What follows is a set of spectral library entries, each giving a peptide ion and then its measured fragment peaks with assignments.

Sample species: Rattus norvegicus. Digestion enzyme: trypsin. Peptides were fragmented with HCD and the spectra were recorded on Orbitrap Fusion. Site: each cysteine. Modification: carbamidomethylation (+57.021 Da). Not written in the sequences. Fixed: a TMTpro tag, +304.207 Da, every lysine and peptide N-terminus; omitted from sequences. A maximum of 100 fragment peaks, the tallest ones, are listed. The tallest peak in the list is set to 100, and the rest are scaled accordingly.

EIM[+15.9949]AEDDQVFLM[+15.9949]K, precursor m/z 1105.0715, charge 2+
120.081 7 imm F; 173.150 2; 179.170 3; 201.087 3;
230.170 28; 231.061 2; 232.177 9; 233.180 11;
239.114 3; 244.093 4; 248.194 2; 249.098 4;
267.109 7; 276.216 6; 304.231 2; 305.214 34 whole tag;
320.135 4; 341.109 3; 348.257 10; 359.120 4 int DDQ;
376.288 6; 380.193 2; 388.251 12; 388.288 13;
399.151 2; 406.262 24 a1; 431.141 2 int AEDD; 433.253 5;
434.257 100 b1; 451.320 72 y1; 452.250 6; 453.172 4;
519.346 30 a2; 520.320 4; 533.354 2; 534.357 57 y2-CH4SO;
546.338 3; 547.341 46 b2; 566.347 8; 574.331 8;
598.355 11 y2; 630.378 25 b3-CH4SO; 638.329 4; 647.441 31 y3-CH4SO;
693.405 2; 694.377 14 b3; 701.416 13 b4-CH4SO; 711.440 7 y3;
713.415 6; 721.398 4; 722.486 3; 765.414 5 b4;
785.397 2; 793.506 2; 794.510 34 y4-CH4SO; 802.463 3;
814.462 3; 830.458 12 b5-CH4SO; 836.425 9; 858.508 9 y4;
893.577 9 y5-CH4SO; 894.456 6 b5; 900.424 2; 943.523 3;
945.485 18 b6-CH4SO; 950.470 3; 951.472 4; 968.498 2;
1004.610 6; 1009.483 3 b6; 1021.637 8 y6-CH4SO; 1030.557 2;
1041.073 3; 1060.512 28 b7-CH4SO; 1077.537 5; 1078.530 9;
1085.632 2 y6; 1124.511 8 b7; 1136.664 7 y7-CH4SO; 1142.527 3;
1160.573 3; 1170.555 3; 1188.570 22 b8-CH4SO; 1191.608 3;
1192.613 4; 1251.688 3 y8-CH4SO; 1252.566 8 b8; 1259.648 4;
1269.624 2; 1287.638 18 b9-CH4SO; 1351.634 4 b9; 1406.710 2;
1434.706 12 b10-CH4SO; 1451.764 2 y10-CH4SO; 1498.709 4 b10; 1534.804 3;
1547.788 5 b11-CH4SO; 1647.885 2; 1921.007 5; 1926.026 6
Assignment confidence: 0.99

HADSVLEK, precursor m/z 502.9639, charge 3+
141.066 2; 141.102 1; 157.061 1; 159.113 8 int SV-CO;
175.071 1 int DS-CO; 176.160 1; 179.170 1; 185.056 2 int DS-H2O;
185.165 3; 187.071 4 int AD; 187.108 2 int SV; 194.648 1;
203.066 6 int DS; 207.141 3; 207.643 42; 212.442 1;
212.450 7; 212.458 2; 212.465 2; 212.472 1;
212.479 2; 212.485 4; 212.490 5; 212.495 2;
215.139 8 int LE-CO; 221.139 2; 221.640 59 b1^2+; 230.170 8;
232.177 2; 233.180 9; 238.082 1; 243.134 3 int LE;
243.161 5; 248.194 2; 251.204 2; 256.093 8 int ADS-H2O;
256.129 1; 257.159 18 b2^2+; 265.672 1; 274.103 5 int ADS;
278.680 2; 281.679 3 y2-H2O^2+; 284.124 2; 291.669 3;
304.230 1; 305.204 1; 305.214 21 whole tag; 305.667 2 b3-H2O^2+;
314.171 3; 314.672 92 b3^2+; 323.225 1; 327.166 1;
327.188 4; 335.185 3; 340.177 3; 343.183 2;
344.191 12; 348.681 3; 349.183 100 b4-H2O^2+; 358.188 56 b4^2+;
364.831 2; 375.714 6; 384.720 14; 388.287 5;
393.725 9; 398.283 1; 398.717 8 b5-H2O^2+; 406.261 2;
407.722 2 b5^2+; 414.278 18 a1; 424.835 2; 441.270 3;
442.273 68 b1; 450.317 2; 451.319 61 y1; 485.315 2 a2;
513.310 11 b2; 555.231 1; 562.352 14 y2-H2O; 579.360 2;
580.362 46 y2; 590.347 1; 599.392 1; 628.337 20 b3;
657.425 2; 675.435 2 y3-H2O; 687.373 3 a4; 692.443 1;
693.446 25 y3; 697.358 19 b4-H2O; 715.369 15 b4; 768.431 2;
786.444 4 a5; 792.514 2 y4; 796.429 3 b5-H2O; 814.437 4 b5;
843.509 2; 844.511 4; 847.518 4; 879.548 1 y5
Assignment confidence: 0.99

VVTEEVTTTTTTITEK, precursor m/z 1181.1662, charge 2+
138.055 4; 173.150 2; 175.119 1; 179.170 2;
183.113 2 int VT-H2O; 185.092 6 int TT-H2O; 201.123 1 int VT; 203.103 2 int TT;
204.087 1; 215.139 2 int TI; 230.170 12; 231.098 2 int TE;
232.177 3; 233.180 6; 241.082 1; 251.204 2;
268.129 2; 272.338 1; 286.139 2; 301.570 1;
304.230 3; 305.214 34 whole tag; 312.155 2; 351.165 2;
360.140 3 int TEE; 369.176 3; 376.288 41 a1; 387.187 3;
388.287 8; 400.227 1; 403.280 2; 404.282 100 b1;
431.746 3; 451.320 41 y1; 452.246 2; 459.208 4 int VTEE;
466.394 1; 470.225 3; 475.355 4 a2; 481.279 3;
502.348 1; 503.351 37 b2; 506.223 1; 532.305 3;
535.250 2; 553.261 2; 560.373 3; 562.351 5 y2-H2O;
571.273 1; 573.824 2; 580.362 17 y2; 586.387 3 b3-H2O;
604.399 17 b3; 663.399 2 y3-H2O; 674.872 2; 681.410 41 y3;
705.446 5 a4; 715.430 4 b4-H2O; 721.109 2; 721.142 2;
726.330 2; 733.441 24 b4; 794.493 10 y4; 834.488 6 a5;
844.475 1 b5-H2O; 855.623 1; 862.484 44 b5; 895.543 7 y5;
919.487 1; 933.558 4 a6; 961.552 22 b6; 996.588 5 y6;
997.594 6 y6 M+1; 1019.575 2; 1044.591 5 b7-H2O; 1062.603 7 b7;
1063.603 8 b7 M+1; 1097.635 4 y7; 1127.621 2; 1128.626 3;
1145.632 4 b8-H2O; 1146.640 5 b8-H2O M+1; 1164.653 2; 1198.684 2 y8;
1202.661 2; 1228.672 3; 1246.680 4 b9-H2O; 1247.686 4 b9-H2O M+1;
1265.697 2; 1300.730 3; 1329.717 1; 1348.732 2;
1400.772 2 y10; 1401.780 4; 1405.760 1; 1431.767 2;
1449.776 1; 1550.827 2; 1890.630 1; 2207.208 2
Assignment confidence: 0.99

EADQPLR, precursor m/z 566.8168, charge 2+
120.081 7; 136.076 8; 140.082 2; 156.113 3;
157.108 3 y1-H2O; 158.092 13 y1-NH3; 159.076 2 int AD-CO; 175.119 60 y1;
179.170 1; 180.113 2; 181.097 2; 183.149 12 int PL-CO;
185.092 2; 187.071 2 int AD; 191.118 1; 193.097 5;
207.113 2; 208.108 11; 209.092 3; 209.653 2;
210.151 2; 211.144 9 int PL; 213.087 2; 221.092 2;
224.934 1; 228.171 5; 230.170 9; 233.180 5;
244.093 2 int DQ; 253.166 1; 255.145 3; 271.176 8 y2-NH3;
272.172 2; 288.203 4 y2; 294.181 2; 298.103 1;
301.562 6; 305.214 8 whole tag; 310.664 2; 315.130 2 int ADQ;
321.192 2; 322.176 2; 322.241 2; 323.225 6;
325.223 4; 338.218 2; 339.202 7 int QPL; 341.146 2 int DQP;
362.236 1; 368.229 22 y3-NH3; 385.256 22 y3; 388.288 2;
406.262 5 a1; 420.242 2; 428.819 1; 434.257 19 b1;
435.272 6; 436.256 3; 451.319 4; 453.282 2;
477.296 2 a2; 478.277 10; 479.261 4; 487.284 1 b2-H2O;
495.304 44 y4-H2O; 496.288 41 y4-NH3; 505.294 9 b2; 513.314 100 y4;
522.320 2; 548.336 2; 577.294 2; 602.310 2 b3-H2O;
611.315 1 y5-NH3; 620.321 44 b3; 628.341 3 y5; 637.349 5;
678.340 3; 682.352 1 y6-NH3; 699.378 16 y6; 720.386 4 a4;
722.832 2; 730.368 2 b4-H2O; 748.379 24 b4; 828.421 2;
845.433 1 b5; 885.440 2; 900.452 1; 903.464 3;
954.466 6; 955.469 7; 958.479 3; 959.482 5;
960.485 7; 971.492 17; 972.493 25; 975.502 13;
976.506 18; 977.511 27; 1001.491 2; 1005.505 1
Assignment confidence: 0.99

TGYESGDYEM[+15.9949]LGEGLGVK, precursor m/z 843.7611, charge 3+
120.081 2; 136.076 38 imm Y; 143.118 3 int LG-CO; 166.053 2;
167.081 2; 169.133 3; 171.113 5 int LG; 173.150 2;
187.071 9 int GE; 195.076 3; 196.061 2; 213.087 5;
226.082 2 int GEG-H2O; 228.134 2 int GLG; 230.170 14; 232.177 3;
233.132 8 int M[+15.9949]L-CO; 233.180 7; 244.093 9 int GEG; 251.102 4 int DY-CO;
254.150 2; 259.075 9 int EM[+15.9949]-H2O; 260.088 8 int SGD; 261.127 6 int M[+15.9949]L;
276.087 2; 277.085 9 int EM[+15.9949]; 279.097 2 int DY; 282.145 2 int LGE-H2O;
288.203 2; 293.113 10 int YE; 300.155 2 int LGE; 305.214 12 whole tag;
311.171 3; 318.148 2 int M[+15.9949]LG; 322.241 2; 323.225 2;
339.166 2; 357.177 4 int LGEG; 358.139 2; 371.119 2;
372.158 2; 388.288 4; 405.278 2; 406.262 10 b1;
421.714 2; 422.138 6 int YEM[+15.9949]-H2O; 433.273 10; 440.148 7 int YEM[+15.9949];
441.219 2; 450.316 3; 451.320 100 y1; 452.283 6;
463.283 8 b2; 498.733 4; 504.346 2; 507.738 2;
514.298 2; 532.341 6; 534.183 2; 548.373 2;
550.388 25 y2; 551.351 4; 552.193 2; 598.351 6 a3;
599.300 2; 600.302 2; 606.406 2; 607.410 60 y3;
626.347 22 b3; 645.425 3; 649.420 2; 650.422 3;
653.791 2; 654.292 2; 678.446 2; 720.494 7 y4;
727.396 3 a4; 737.855 2; 755.389 35 b4; 774.468 3;
777.515 15 y5; 824.409 3 b5-H2O; 861.499 2; 881.431 3 b6-H2O;
899.443 6 b6; 912.546 2; 963.580 5 y7; 991.558 2;
996.459 8 b7-H2O; 1014.470 47 b7; 1137.629 3; 1155.672 2;
1177.532 8 b8; 1288.563 2 b9-H2O; 1306.575 6 b9; 1389.609 2 b10-CH4SO;
1526.878 3; 1529.882 2; 1530.888 3; 1531.891 4
Assignment confidence: 0.99